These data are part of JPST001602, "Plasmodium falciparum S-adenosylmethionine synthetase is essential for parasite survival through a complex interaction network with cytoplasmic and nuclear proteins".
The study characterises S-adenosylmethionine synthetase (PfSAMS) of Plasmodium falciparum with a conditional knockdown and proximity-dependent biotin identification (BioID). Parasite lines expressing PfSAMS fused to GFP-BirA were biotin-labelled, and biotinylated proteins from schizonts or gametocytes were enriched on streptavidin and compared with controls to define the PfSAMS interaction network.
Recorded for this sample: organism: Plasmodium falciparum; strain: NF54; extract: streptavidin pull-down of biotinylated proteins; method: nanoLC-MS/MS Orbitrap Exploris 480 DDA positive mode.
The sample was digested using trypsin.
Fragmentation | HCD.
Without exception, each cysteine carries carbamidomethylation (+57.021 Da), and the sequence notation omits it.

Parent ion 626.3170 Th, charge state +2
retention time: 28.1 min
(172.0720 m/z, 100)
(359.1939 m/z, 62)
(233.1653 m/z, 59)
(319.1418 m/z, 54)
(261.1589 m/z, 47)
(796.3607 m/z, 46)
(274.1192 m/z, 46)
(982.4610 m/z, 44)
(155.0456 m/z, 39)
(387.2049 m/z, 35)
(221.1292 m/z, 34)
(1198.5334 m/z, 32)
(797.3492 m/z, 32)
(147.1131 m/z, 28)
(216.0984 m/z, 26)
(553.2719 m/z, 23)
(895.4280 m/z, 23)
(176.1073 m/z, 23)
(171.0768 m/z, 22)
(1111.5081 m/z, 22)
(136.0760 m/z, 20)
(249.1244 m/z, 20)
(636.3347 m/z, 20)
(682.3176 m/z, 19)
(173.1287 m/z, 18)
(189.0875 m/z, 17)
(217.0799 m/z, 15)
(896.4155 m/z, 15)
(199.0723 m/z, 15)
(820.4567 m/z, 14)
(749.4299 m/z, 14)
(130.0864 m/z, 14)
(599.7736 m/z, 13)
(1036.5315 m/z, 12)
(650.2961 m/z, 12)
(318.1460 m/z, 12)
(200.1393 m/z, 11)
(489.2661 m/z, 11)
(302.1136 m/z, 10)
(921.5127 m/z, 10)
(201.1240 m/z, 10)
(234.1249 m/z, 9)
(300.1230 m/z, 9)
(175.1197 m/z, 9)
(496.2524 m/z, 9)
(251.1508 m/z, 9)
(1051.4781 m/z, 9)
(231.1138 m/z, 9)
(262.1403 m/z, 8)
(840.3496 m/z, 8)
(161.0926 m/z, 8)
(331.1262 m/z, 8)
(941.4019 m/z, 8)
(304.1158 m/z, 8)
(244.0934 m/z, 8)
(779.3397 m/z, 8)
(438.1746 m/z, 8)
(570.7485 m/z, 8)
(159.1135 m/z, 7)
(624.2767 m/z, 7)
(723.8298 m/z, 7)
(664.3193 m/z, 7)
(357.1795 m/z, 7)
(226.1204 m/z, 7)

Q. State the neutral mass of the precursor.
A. Evaluating 2 × (m/z − 1.00728) gives 1250.619 Da.

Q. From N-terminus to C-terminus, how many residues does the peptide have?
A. 11 amino acid residues.

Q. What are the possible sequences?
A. TNDTAIFDINK - firm, 99%

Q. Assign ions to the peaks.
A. 147.1131 = y1 | 261.1589 = y2 | 489.2661 = y4 | 636.3347 = y5 | 749.4299 = y6 | 820.4567 = y7 | 921.5127 = y8 | 1036.5315 = y9 | 216.0984 = b2 | 331.1262 = b3 | 130.0864 = y1-17 | 199.0723 = b2-17

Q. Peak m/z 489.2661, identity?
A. m/z 489.2661 = y4; the last 4 residues (DINK), charge 1+.

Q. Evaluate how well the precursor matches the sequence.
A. Expected m/z 626.3144; deviation +4.1 ppm.

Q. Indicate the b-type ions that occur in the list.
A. b2 and b3.

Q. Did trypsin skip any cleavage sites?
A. None present.